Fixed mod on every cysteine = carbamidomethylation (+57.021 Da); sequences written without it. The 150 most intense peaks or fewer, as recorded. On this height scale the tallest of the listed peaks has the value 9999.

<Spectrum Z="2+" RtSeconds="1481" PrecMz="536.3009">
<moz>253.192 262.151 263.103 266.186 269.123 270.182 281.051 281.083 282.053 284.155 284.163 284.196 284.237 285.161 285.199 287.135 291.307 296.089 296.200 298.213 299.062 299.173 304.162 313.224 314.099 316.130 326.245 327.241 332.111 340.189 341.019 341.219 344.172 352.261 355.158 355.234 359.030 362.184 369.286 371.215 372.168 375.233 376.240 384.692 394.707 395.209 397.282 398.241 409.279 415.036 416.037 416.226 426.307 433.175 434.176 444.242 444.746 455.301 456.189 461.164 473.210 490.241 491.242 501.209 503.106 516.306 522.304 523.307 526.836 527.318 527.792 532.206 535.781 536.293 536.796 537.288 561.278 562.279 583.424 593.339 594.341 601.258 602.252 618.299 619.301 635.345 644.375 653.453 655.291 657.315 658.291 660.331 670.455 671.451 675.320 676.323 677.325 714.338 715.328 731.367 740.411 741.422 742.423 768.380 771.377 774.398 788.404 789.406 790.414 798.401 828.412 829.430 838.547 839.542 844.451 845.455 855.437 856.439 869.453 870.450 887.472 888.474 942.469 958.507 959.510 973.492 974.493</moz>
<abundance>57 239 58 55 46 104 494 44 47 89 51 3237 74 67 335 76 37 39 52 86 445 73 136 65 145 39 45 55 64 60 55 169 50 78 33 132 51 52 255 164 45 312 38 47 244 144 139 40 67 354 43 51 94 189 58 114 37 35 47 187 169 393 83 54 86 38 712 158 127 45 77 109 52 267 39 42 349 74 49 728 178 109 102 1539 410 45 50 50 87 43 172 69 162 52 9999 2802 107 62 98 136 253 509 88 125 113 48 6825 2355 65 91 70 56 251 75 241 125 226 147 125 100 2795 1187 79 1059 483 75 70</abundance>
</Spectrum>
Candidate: LAVLGGAWER (0.99)
Mods: none; Mass error: -0.0 ppm; Backbone bonds with an ion: 8 of 9; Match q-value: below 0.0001; From protein: histidine kinase (MXAN_0612, Q1DEP3); Position in protein: 69-78; Taxon: Myxococcus xanthus; Measured neutral mass: 1070.587 Da; Stretches of unproven order: E9-R10
Identified fragments: 266.19 b3-H2O, 270.18 int(VLG), 284.20 b3, 285.20 b3 M+1, 287.14 y2-NH3, 299.17 int(LGGA), 304.16 y2, 316.13 int(WE), 341.22 int(AVLG), 369.29 a4, 372.17 int(GGAW), 394.71 y7²⁺, 395.21 y7²⁺ M+1, 397.28 b4, 444.24 y8²⁺, 444.75 y8²⁺ M+1, 473.21 y3-NH3, 490.24 y3, 491.24 y3 M+1, 527.79 prec-NH3²⁺, 561.28 y4, 562.28 y4 M+1, 618.30 y5, 619.30 y5 M+1, 657.32 y6-H2O, 658.29 y6-NH3, 675.32 y6, 676.32 y6 M+1, 677.33 y6 M+2, 771.38 y7-NH3, 788.40 y7, 789.41 y7 M+1, 790.41 y7 M+2, 887.47 y8, 888.47 y8 M+1, 958.51 y9, 959.51 y9 M+1
Further peaks fit a co-eluting peptide: ESDFAFLSR (2+, m/z 536.26): 262.15 y2, 332.11 b3, 375.23 y3, 522.30 y4, 593.34 y5, 740.41 y6, 855.44 y7, 942.47 y8

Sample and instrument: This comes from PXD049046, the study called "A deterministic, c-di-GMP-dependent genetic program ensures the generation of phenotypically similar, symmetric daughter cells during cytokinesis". Derived from Myxococcus xanthus. The study asks how the diguanylate cyclase DmxA is recruited to the cell division site in Myxococcus xanthus and how its cytokinesis-timed c-di-GMP burst yields phenotypically similar daughter cells. Proximity labelling with miniTurbo-tagged baits (DmxA, FtsK) versus an sfGFP-miniTurbo control was used in cephalexin-treated cells to find divisome partners. Sample conditions: material: cells; treatment: biotin 100 µM and cephalexin 35 µg/ml; time: 4 h; medium: 1% CTT liquid medium; extract: streptavidin enrichment of biotinylated proteins, on-bead tryptic digest. enzyme=trypsin. Fragmentation: HCD; instrument: Orbitrap Exploris 480.